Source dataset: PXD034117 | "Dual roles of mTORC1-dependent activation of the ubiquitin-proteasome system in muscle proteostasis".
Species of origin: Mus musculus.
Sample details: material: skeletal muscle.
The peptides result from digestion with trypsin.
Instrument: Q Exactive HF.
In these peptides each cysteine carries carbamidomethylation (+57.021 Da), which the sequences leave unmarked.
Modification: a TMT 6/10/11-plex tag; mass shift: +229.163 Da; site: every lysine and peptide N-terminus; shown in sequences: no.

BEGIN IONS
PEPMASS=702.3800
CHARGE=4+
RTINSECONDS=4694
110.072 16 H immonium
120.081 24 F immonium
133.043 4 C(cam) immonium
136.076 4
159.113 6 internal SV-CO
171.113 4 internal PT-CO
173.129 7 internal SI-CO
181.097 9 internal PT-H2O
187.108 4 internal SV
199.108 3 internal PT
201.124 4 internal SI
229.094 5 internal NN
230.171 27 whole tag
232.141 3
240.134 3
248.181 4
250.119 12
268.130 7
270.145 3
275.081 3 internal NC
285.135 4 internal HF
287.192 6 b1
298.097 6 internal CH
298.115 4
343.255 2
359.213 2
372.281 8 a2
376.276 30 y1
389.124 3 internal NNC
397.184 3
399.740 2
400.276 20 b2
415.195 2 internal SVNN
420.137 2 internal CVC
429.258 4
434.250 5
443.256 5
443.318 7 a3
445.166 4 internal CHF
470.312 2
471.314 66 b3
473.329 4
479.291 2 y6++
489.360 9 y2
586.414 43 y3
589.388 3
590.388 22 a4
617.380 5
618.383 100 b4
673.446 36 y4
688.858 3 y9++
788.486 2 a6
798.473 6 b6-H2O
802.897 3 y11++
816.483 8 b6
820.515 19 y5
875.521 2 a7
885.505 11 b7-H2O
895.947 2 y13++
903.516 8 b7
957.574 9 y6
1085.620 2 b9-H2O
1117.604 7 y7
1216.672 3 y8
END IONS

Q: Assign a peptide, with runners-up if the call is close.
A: GIAFPTSISVNNCVCHFSPLK
Estimated confidence: 0.99
Next best: none in contention

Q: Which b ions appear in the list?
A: b1, b2, b3, b4, b6 and b7.